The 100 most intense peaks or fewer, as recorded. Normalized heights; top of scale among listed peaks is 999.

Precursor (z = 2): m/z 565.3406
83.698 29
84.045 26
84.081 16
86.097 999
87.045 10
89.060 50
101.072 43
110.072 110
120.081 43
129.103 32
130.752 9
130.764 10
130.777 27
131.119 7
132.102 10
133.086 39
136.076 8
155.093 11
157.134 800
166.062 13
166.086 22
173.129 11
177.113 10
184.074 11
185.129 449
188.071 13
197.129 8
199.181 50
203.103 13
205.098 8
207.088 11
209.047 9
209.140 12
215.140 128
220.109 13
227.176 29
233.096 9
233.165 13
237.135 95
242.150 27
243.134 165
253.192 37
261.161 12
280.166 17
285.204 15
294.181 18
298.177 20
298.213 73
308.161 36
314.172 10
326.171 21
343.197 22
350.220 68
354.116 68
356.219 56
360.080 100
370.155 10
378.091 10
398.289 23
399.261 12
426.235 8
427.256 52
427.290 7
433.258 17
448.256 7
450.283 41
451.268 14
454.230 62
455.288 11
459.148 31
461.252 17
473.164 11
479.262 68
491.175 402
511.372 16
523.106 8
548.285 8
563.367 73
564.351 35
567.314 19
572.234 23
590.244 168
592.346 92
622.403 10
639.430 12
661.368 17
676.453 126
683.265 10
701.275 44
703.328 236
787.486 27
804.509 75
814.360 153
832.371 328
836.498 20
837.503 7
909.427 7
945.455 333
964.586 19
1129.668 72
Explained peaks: y1 +F 166.086, y2 +K 294.181, y3 +R 450.283, y4 +L 563.367, y5 +L 676.453, y6 +Q 804.509, b3 +(pyro)-QTI 326.171, b4 +Q 454.230, b5 +L 567.314, b7 +LR 836.498, b8 +K 964.586, y3-NH3 433.258, y6-NH3 787.486, b3-H2O 308.161, a1 84.045, a3 298.177, a4 426.235, precursor 1129.668, internal TIQ 343.197, internal LRK 398.289, internal LLRK 511.372, imm K-NH3 84.081, imm L/I 86.097, imm Q 101.072, imm F 120.081, b7 M+1 837.503
Ranked matches:
1) (pyro)-QTIQLLRKF 99%
PTMs: cyclisation to pyroglutamate on the N-terminus | Formula: C53H88N14O13 | Protein match: DEP domain-containing protein 1A (DEPDC1, Q5TB30) | Position in protein: 71-79 | Precursor neutral mass: 1128.667 Da

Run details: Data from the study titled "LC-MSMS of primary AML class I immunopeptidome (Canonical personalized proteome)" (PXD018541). The biological source of the sample is Homo sapiens. Data were acquired on peptides that had not been treated with a protease. Instrument of acquisition: Q Exactive HF.